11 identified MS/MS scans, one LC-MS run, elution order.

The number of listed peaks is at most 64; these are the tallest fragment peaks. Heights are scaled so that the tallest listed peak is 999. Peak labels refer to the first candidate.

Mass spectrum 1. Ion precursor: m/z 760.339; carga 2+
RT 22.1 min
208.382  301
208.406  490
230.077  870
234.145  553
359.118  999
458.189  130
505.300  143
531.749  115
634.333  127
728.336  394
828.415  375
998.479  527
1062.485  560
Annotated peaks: b(2) (230.077) | y(2) (234.145) | b(3) (359.118) | b(4) (458.189) | y(5) (505.300) | y(10)²⁺ (531.749) | y(6) (634.333) | parent-CH4SO²⁺ (728.336) | y(8) (828.415) | y(10) (1062.485)
Suggested sequence: NDEVSM(ox)GHEATVSK
Certainty: 99%
Alternative assignments: none found
Organism: Amycolatopsis mediterranei

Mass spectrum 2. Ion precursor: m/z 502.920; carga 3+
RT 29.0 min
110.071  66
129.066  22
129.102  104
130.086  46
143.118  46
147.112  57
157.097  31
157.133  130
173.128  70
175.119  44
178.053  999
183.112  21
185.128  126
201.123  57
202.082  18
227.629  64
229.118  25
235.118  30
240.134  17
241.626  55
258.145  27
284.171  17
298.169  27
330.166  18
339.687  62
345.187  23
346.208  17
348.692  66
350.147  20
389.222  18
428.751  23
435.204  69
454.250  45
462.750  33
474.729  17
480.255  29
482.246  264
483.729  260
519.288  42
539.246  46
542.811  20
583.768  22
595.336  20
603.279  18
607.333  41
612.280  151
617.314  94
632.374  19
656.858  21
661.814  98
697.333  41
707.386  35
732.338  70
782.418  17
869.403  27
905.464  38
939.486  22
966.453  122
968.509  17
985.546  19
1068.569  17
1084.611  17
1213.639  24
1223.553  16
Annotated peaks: imm H (110.071) | a(2) (157.133) | y(1) (175.119) | b(2) (185.128) | internal-PHD (350.147) | y(7)²⁺ (435.204) | y(8)-H2O²⁺ (474.729) | y(4) (480.255) | y(8)²⁺ (483.729) | y(9)-H2O²⁺ (539.246) | y(10)²⁺ (583.768) | y(11)-H2O²⁺ (603.279) | y(11)²⁺ (612.280) | y(5) (617.314) | y(12)²⁺ (661.814) | y(13)²⁺ (697.333) | y(6) (732.338) | y(7) (869.403) | y(8) (966.453) | y(11) (1223.553)
Suggested sequence: IAVGAEPHDHAFSR
Certainty: 99%
Alternative assignments: none found
Organism: Amycolatopsis mediterranei

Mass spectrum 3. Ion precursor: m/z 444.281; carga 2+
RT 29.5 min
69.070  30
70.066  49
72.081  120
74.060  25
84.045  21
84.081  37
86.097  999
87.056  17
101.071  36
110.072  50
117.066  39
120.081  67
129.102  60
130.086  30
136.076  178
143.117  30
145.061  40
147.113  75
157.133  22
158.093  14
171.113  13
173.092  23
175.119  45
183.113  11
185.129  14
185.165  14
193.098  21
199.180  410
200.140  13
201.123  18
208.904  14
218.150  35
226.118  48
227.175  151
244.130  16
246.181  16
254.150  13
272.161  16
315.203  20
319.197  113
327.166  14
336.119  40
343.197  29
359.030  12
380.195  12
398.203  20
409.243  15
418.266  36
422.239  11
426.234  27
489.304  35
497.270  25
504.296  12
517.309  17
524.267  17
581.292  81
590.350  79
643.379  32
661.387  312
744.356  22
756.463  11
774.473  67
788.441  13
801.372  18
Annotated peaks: imm V (72.081) | imm T (74.060) | imm K-NH3 (84.081) | imm L/I (86.097) | y(1)-H2O (129.102) | y(1)-NH3 (130.086) | internal-AV-CO (143.117) | y(1) (147.113) | internal-LA-CO (157.133) | internal-AV (171.113) | internal-AT (173.092) | internal-LA (185.129) | a(2) (199.180) | y(2)-H2O (200.140) | y(2)-NH3 (201.123) | y(2) (218.150) | internal-ATA-H2O (226.118) | b(2) (227.175) | internal-ATA (244.130) | internal-TAV-H2O (254.150) | internal-TAV (272.161) | y(3) (319.197) | internal-ATAV (343.197) | y(4) (418.266) | y(5) (489.304) | y(6) (590.350) | y(7)-H2O (643.379) | y(7) (661.387) | y(8)-H2O (756.463) | y(8) (774.473)
Suggested sequence: ILATAVTAK
Certainty: 99%
Alternative assignments: none found
Organism: Amycolatopsis mediterranei

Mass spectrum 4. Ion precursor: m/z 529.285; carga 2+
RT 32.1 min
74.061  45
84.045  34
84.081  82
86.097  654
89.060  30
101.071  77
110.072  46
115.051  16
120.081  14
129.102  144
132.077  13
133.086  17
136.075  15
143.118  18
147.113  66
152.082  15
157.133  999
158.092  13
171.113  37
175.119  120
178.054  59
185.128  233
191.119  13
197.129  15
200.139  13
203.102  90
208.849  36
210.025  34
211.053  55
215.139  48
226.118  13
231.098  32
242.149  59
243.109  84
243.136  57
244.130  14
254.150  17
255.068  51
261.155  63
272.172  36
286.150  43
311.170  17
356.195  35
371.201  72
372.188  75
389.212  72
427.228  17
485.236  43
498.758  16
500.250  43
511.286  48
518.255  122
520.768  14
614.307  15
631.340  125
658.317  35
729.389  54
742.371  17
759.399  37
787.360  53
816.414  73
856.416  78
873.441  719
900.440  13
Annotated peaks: imm E-H2O (84.045) | imm K-NH3 (84.081) | imm L/I (86.097) | imm Q (101.071) | internal-GG (115.051) | y(1)-H2O (129.102) | internal-IG-CO (143.118) | y(1) (147.113) | a(2) (157.133) | internal-IG (171.113) | b(2) (185.128) | b(3) (242.149) | internal-QN (243.109) | y(2)-NH3 (244.130) | y(2) (261.155) | internal-IGGQ (356.195) | y(6)-H2O²⁺ (371.201) | y(3)-NH3 (372.188) | y(3) (389.212) | b(5) (427.228) | internal-LEQN (485.236) | y(4)-H2O (500.250) | y(4) (518.255) | parent-NH3²⁺ (520.768) | y(5)-NH3 (614.307) | y(5) (631.340) | y(6)-NH3 (742.371) | y(6) (759.399) | y(7) (816.414) | y(8)-NH3 (856.416) | y(8) (873.441)
Suggested sequence: AIGGQLEQNK
Certainty: 99%
Alternative assignments: none found
Organism: Amycolatopsis mediterranei

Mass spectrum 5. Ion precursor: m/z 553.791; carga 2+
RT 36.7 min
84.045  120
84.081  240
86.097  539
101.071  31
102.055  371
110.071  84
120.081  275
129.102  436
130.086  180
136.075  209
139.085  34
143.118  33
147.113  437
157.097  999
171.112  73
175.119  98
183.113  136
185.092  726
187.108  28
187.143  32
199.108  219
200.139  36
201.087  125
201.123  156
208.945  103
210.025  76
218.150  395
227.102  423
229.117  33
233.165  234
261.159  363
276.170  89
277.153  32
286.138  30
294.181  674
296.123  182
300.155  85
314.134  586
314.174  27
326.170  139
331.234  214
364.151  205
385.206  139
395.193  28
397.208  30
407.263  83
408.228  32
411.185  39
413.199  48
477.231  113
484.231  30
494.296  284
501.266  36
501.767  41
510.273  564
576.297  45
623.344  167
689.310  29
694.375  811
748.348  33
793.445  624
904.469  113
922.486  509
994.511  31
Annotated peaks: imm E-H2O (84.045) | imm K-NH3 (84.081) | imm L/I (86.097) | imm E (102.055) | y(1)-H2O (129.102) | y(1)-NH3 (130.086) | imm Y (136.075) | internal-VA-CO (143.118) | y(1) (147.113) | a(2) (157.097) | internal-VA (171.112) | b(2) (185.092) | internal-PE-CO (199.108) | y(2)-H2O (200.139) | internal-AE (201.087) | y(2)-NH3 (201.123) | y(2) (218.150) | internal-PE (227.102) | internal-EV (229.117) | internal-YL (277.153) | a(3) (286.138) | b(3)-H2O (296.123) | internal-EVA (300.155) | b(3) (314.134) | internal-PEV (326.170) | y(3) (331.234) | internal-AEY (364.151) | a(4) (385.206) | b(4)-H2O (395.193) | internal-PEVA (397.208) | b(4) (413.199) | internal-AEYL (477.231) | y(4) (494.296) | y(9)-H2O²⁺ (501.266) | y(9)-H2O²⁺ isotope (501.767) | y(9)²⁺ (510.273) | y(5) (623.344) | internal-PEVAEY (689.310) | y(6) (694.375) | y(7) (793.445) | y(8)-H2O (904.469) | y(8) (922.486)
Suggested sequence: SPEVAEYLAK
Certainty: 99%
Alternative assignments: none found
Organism: Amycolatopsis mediterranei

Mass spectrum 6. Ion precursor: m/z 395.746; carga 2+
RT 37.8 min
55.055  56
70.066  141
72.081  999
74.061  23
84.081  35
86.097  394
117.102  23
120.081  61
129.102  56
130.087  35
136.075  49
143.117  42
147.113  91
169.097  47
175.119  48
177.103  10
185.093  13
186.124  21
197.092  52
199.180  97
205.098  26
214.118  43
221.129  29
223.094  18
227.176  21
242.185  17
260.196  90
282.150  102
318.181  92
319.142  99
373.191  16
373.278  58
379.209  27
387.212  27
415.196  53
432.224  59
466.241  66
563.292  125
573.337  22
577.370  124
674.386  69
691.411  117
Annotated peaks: imm V (72.081) | imm K-NH3 (84.081) | imm L/I (86.097) | imm F (120.081) | y(1)-H2O (129.102) | y(1)-NH3 (130.087) | y(1) (147.113) | internal-GF-CO (177.103) | a(2) (186.124) | b(2)-NH3 (197.092) | internal-LL-CO (199.180) | internal-GF (205.098) | b(2) (214.118) | internal-LL (227.176) | y(2)-H2O (242.185) | y(2) (260.196) | internal-GFL (318.181) | internal-NGF (319.142) | y(3) (373.278) | internal-NGFL (432.224) | y(5) (577.370) | y(6)-NH3 (674.386) | y(6) (691.411)
Suggested sequence: VNGFLLK
Certainty: 99%
Alternative assignments: none found
Organism: Amycolatopsis mediterranei

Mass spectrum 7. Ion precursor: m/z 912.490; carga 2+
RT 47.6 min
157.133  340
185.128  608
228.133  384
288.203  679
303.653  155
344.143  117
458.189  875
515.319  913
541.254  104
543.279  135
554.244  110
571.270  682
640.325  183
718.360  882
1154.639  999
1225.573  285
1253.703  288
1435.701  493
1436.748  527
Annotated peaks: internal-LN (228.133) | b(3) (344.143) | b(4) (458.189) | y(5) (515.319) | a(5) (543.279) | b(5)-NH3 (554.244) | b(5) (571.270) | internal-PTENVV (640.325) | y(11) (1154.639) | y(12) (1253.703)
Suggested sequence: DDLNIVPTENVVPAVTK
Certainty: 90%
Alternative assignments: none found
Organism: Amycolatopsis mediterranei

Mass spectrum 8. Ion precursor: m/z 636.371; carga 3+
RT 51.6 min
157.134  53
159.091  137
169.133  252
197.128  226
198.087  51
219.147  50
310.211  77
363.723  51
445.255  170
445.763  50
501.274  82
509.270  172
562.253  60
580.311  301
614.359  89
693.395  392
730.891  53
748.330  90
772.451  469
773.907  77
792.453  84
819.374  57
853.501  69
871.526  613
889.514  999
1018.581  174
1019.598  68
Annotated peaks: internal-PV-CO (169.133) | internal-PV (197.128) | internal-PVL (310.211) | y(9)²⁺ (445.255) | y(5) (509.270) | y(6) (580.311) | y(7) (693.395) | b(7) (772.451) | y(8) (792.453) | b(8)-H2O (853.501) | b(8) (871.526) | y(9) (889.514) | b(9) (1018.581)
Suggested sequence: KLTITSQVFPVLAGSAFK
Certainty: 90%
Alternative assignments: none found
Organism: Amycolatopsis mediterranei

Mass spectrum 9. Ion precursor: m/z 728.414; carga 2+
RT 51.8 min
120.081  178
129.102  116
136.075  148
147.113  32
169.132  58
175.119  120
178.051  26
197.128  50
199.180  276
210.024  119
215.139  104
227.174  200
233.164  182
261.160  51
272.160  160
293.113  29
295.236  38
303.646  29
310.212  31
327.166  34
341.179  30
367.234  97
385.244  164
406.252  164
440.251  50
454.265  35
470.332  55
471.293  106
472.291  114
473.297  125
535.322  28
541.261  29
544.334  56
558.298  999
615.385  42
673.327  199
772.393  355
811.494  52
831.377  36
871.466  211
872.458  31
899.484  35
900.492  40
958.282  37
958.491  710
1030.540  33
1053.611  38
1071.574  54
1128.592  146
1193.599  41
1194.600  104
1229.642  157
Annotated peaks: y(1) (175.119) | internal-LT-H2O (197.128) | a(2) (199.180) | internal-LT (215.139) | b(2) (227.174) | internal-LTG (272.160) | b(3)-H2O (310.212) | b(4)-H2O (367.234) | b(4) (385.244) | y(5) (558.298) | y(6) (673.327) | y(7) (772.393) | y(8) (871.466) | y(9) (958.491) | y(10) (1071.574) | y(11) (1128.592) | y(12) (1229.642)
Suggested sequence: LLTGISVVDPASQR
Certainty: 99%
Alternative assignments: none found
Organism: Amycolatopsis mediterranei

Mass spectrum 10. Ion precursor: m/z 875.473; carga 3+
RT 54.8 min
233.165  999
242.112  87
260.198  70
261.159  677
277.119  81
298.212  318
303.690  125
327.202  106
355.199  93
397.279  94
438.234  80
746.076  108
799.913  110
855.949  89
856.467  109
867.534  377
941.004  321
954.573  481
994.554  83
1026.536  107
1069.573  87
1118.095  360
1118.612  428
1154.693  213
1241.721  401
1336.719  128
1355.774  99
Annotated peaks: a(2) (233.165) | internal-PSG (242.112) | y(2) (260.198) | b(2) (261.159) | internal-FE (277.119) | internal-PSGI (355.199) | y(15)²⁺ (855.949) | y(17)²⁺ (941.004) | y(8) (994.554) | y(20)²⁺ (1069.573) | y(21)²⁺ (1118.095) | y(12) (1336.719)
Suggested sequence: LFEPSGIGLLNFAAAEDKNTYIIK
Certainty: 90%
Alternative assignments: none found
Organism: Amycolatopsis mediterranei
Another precursor seems to contribute: LALVLSSISPAVGGVLVR (2+, m/z 876.05): b(3) (298.212) | b(4) (397.279) | y(9) (867.534) | y(10) (954.573) | y(13) (1241.721)

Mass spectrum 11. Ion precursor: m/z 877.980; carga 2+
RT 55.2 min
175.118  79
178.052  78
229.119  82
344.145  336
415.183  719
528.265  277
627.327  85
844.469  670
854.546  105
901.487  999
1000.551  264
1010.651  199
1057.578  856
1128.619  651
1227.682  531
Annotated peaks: y(1) (175.118) | b(2) (229.119) | b(3) (344.145) | b(4) (415.183) | b(5) (528.265) | b(6) (627.327) | y(8) (844.469) | y(9) (901.487) | y(10) (1000.551) | y(11) (1057.578) | y(12) (1128.619) | y(13) (1227.682)
Suggested sequence: DLDAIVAGVGPGPFTGLR
Certainty: 90%
Alternative assignments: none found
Organism: Amycolatopsis mediterranei

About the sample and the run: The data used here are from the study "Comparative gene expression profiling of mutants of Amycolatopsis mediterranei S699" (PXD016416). Sample species: Amycolatopsis mediterranei S699. Conditions of this sample: material: cells. Cleaved with trypsin. The mass spectrometer was Q Exactive.